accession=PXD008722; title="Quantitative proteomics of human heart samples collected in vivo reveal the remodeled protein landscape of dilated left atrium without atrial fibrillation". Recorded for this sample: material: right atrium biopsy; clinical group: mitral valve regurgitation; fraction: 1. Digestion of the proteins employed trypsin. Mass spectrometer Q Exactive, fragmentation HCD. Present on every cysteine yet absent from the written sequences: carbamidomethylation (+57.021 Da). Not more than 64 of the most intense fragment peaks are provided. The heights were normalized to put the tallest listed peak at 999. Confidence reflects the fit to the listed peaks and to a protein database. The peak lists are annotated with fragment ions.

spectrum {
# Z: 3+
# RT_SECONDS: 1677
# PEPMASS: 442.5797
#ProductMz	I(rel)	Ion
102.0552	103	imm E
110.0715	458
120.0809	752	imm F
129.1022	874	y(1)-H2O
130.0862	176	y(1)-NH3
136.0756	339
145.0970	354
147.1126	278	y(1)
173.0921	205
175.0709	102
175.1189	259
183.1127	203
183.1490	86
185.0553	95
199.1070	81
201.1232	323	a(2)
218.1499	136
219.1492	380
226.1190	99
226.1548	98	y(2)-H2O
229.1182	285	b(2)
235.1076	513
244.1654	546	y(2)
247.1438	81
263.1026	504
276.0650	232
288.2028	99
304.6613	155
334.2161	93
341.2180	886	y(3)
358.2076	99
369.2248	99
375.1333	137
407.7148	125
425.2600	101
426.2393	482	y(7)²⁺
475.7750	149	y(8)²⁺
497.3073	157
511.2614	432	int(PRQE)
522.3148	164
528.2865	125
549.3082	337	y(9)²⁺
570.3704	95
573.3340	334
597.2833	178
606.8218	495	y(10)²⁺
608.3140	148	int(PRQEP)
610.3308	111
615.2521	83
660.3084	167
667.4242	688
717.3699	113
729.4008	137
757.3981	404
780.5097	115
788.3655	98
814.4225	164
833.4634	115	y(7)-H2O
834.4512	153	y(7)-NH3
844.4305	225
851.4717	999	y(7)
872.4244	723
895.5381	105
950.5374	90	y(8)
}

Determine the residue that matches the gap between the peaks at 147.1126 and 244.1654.
Peak-to-peak difference 97.0528; matches proline (P), residue mass 97.0528.

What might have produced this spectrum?
IDFVPRQEPPK
Estimated confidence: 99%

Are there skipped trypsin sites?
1, C-terminal to R6.

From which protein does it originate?
Myosin-binding protein C, cardiac-type (MYBPC3, Q14896), residues 636 to 646.

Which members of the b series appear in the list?
b2.

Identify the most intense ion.
What appears at m/z 851.4717 is y(7), namely the last 7 residues (PRQEPPK), charge 1+.